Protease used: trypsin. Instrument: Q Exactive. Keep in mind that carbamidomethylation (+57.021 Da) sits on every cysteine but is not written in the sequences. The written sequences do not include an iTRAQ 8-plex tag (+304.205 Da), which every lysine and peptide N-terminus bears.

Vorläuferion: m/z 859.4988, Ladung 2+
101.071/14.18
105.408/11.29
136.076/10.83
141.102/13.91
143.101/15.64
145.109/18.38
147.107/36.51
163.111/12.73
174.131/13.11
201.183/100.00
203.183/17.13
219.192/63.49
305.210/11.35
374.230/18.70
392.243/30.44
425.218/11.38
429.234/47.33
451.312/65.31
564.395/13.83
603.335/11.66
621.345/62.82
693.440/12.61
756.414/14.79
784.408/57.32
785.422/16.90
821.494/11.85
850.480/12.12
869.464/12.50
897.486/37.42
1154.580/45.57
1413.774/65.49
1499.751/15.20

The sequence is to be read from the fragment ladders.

Given a precursor m/z of 859.4988 and a charge of 2+, the neutral mass equals 1716.983 Da.

Reading from the C-terminal end, the y series starts at water plus a proton (19.018):
y1 451.312: +432.294 = K(+304.21)
y2 564.395: +113.083 = L/I
y3 693.440: +129.045 = E
y4 821.494: +128.054 = Q
What is left from the last y ion to MH+: 896.50 = an unassigned stretch

In the b series, reading runs from the N-terminus and begins at a proton (1.007):
b1 392.243: +391.236 = S with the terminal +304.21
b3 621.345: +229.102 = maybe Q + T; order not shown
b4 784.408: +163.063 = Y
b5 897.486: +113.078 = L/I
b7 1154.580: +257.094 = maybe C(+57.02) + P, or E + Q; order not shown
Final b -> MH+ less water: 545.40 = maybe K(+304.21) + L/I; order not shown

So far the sequence reads S[229.102 Da]YLQELK, with masses in place of the unread parts. L stands for leucine or isoleucine, which have the same mass.

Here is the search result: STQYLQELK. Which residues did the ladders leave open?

TQ accounts for the 229.102 gap (calc. 229.106).
Whole peptide: calculated 1716.987 Da, measured 1716.983.

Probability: 99%
Peaks accounted for:
- y1, 451.31
- y2, 564.40
- y3, 693.44
- y4, 821.49
- b1, 392.24
- b3, 621.35
- b4, 784.41
- b5, 897.49
- b7, 1154.58
- b3-18, 603.34
- a4, 756.41
- parent-18^2, 850.48
- Y immonium, 136.08
- cleaved tag, 305.21